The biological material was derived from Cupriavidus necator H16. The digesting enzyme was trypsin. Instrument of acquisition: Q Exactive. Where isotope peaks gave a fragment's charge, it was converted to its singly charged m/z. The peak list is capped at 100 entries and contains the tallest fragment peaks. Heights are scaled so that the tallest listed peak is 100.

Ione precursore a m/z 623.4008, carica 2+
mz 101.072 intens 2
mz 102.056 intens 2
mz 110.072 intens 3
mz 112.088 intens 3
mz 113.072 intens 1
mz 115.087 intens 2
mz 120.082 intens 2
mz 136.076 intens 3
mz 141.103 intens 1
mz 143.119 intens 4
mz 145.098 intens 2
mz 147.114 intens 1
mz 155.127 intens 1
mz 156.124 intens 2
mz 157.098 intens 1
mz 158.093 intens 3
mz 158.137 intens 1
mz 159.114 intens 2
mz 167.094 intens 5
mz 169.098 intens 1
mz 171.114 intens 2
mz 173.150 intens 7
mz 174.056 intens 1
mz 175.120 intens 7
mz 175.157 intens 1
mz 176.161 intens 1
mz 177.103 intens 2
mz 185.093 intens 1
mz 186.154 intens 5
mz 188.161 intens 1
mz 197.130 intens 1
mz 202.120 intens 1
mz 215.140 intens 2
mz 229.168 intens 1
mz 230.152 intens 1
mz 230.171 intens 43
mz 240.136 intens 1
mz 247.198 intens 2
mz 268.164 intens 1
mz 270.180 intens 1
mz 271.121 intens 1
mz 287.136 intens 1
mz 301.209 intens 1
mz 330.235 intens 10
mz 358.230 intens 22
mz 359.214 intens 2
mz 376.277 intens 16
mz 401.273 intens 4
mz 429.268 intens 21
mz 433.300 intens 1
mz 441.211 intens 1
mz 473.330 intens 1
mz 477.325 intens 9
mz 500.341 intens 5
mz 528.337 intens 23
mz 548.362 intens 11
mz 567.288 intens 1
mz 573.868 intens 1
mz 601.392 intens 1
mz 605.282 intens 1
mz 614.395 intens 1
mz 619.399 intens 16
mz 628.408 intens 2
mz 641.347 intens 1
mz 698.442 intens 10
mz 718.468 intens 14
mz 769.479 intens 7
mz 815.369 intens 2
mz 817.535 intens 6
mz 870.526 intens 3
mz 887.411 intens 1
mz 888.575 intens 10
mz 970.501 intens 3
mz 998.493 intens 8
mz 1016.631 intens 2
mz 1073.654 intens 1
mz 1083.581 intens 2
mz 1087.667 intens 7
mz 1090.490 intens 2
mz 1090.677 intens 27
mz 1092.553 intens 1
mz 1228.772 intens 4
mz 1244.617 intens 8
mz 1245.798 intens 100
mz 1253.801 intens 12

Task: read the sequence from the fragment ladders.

Precursor record: m/z 623.4008 | charge 2+ | neutral mass 1244.787 Da.

y series, C-terminal end first, starting from the mass of water plus a proton (19.018):
y1 376.277: +357.259 = K(+229.16)
y2 477.325: +101.048 = T
y3 548.362: +71.037 = A
y4 619.399: +71.037 = A
y5 718.468: +99.069 = V
y6 817.535: +99.067 = V
y7 888.575: +71.040 = A
Between the last y ion and the whole peptide (MH+): 357.22 = Q with the terminal +229.16

b ladder as read from the N-terminus, with a proton (1.007) as the base:
b1 358.230: +357.223 = Q with the terminal +229.16
b2 429.268: +71.038 = A
b3 528.337: +99.069 = V
b5 698.442: +170.105 = a gap that could be A + V, or G + L/I
b6 769.479: +71.037 = A
b7 870.526: +101.047 = T
Beyond the last b ion, up to the whole peptide (MH+, less water): 357.26 = K(+229.16)

The peptide that matches is [+229.1629]-QAVVAATK[+229.1629], with a calculated mass of 1244.786 Da.

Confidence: 0.99
Labelled peaks: 376.277 y(1) +K[+229.1629] | 477.325 y(2) +T | 548.362 y(3) +A | 619.399 y(4) +A | 718.468 y(5) +V | 817.535 y(6) +V | 888.575 y(7) +A | 358.230 b(1) +[+229.1629]-Q | 429.268 b(2) +A | 528.337 b(3) +V | 698.442 b(5) +VA | 769.479 b(6) +A | 870.526 b(7) +T | 601.392 y(4)-H2O | 330.235 a(1) | 401.273 a(2) | 500.341 a(3) | 614.395 precursor-H2O(2+) | 1245.798 precursor | 270.180 AVV internal | 101.072 imm. Q | 230.171 tag ion